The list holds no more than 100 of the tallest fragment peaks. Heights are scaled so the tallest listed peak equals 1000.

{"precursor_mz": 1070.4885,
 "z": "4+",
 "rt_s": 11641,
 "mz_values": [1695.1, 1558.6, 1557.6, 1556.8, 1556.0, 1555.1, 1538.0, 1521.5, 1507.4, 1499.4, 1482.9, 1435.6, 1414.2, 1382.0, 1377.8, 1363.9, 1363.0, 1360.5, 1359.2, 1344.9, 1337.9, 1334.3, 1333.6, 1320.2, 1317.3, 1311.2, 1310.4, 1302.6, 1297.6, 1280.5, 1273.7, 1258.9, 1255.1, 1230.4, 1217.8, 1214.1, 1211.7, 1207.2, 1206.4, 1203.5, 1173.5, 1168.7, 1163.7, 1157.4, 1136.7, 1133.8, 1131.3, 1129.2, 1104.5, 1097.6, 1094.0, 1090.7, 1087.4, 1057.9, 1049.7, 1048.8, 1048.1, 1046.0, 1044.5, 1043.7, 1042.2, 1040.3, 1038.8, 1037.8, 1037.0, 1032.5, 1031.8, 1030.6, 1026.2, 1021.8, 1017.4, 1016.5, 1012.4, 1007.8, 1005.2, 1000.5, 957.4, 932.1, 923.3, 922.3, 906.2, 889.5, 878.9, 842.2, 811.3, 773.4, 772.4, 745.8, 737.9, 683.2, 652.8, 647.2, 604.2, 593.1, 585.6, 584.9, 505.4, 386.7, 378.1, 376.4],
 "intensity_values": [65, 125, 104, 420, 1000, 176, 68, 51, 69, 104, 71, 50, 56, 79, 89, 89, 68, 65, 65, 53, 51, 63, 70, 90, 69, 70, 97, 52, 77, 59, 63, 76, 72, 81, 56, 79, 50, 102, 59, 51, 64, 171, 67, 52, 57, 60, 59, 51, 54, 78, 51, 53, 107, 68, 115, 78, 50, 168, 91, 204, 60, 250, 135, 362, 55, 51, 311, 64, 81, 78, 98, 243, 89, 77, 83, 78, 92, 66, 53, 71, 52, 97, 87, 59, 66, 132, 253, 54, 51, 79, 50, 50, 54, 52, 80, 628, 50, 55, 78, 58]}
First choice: (+229.16)-GHDLS(+79.97)PLAS(+79.97)DILTNTSGSM(+15.99)DEGDDYLPPTTPAVEK(+229.16) at M+1, probability 10%; alternatively (+229.16)-GHDLSPLAS(+79.97)DILTN(+0.98)TSGSM(+15.99)DEGDDY(+79.97)LPPTTPAVEK(+229.16), probability 10%; alternatively (+229.16)-GHDLS(+79.97)PLASDILTNTS(+79.97)GSM(+15.99)DEGDDYLPPTTPAVEK(+229.16) at M+1, probability 10%; alternatively (+229.16)-GHDLS(+79.97)PLASDILT(+79.97)NTSGSM(+15.99)DEGDDYLPPTTPAVEK(+229.16) at M+1, probability 5%
Neutral mass: 4277.925 Da (M+1 peak)
Peak identities under the best match:
376.4 y1
505.4 y2
584.9 y9++
772.4 y5
773.4 y5 isotope
957.4 b16-H3PO4++ or y7-NH3
1026.2 b17-H2O++
1046.0 parent-H3PO4++++
1168.7 y9
1302.6 b22++
1499.4 b25++
1555.1 b27-H3PO4++
1556.0 b26++

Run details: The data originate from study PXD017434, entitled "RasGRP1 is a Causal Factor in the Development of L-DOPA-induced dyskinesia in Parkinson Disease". Species sampled: Mus musculus. The sample: material: striatum; treatment: L-DOPA; extract: phosphopeptide enrichment (Fe-NTA). Digested with trypsin. The instrument in this experiment was Orbitrap Fusion; ions were fragmented by CID. MS2 resolution: low (0.5 m/z tolerance).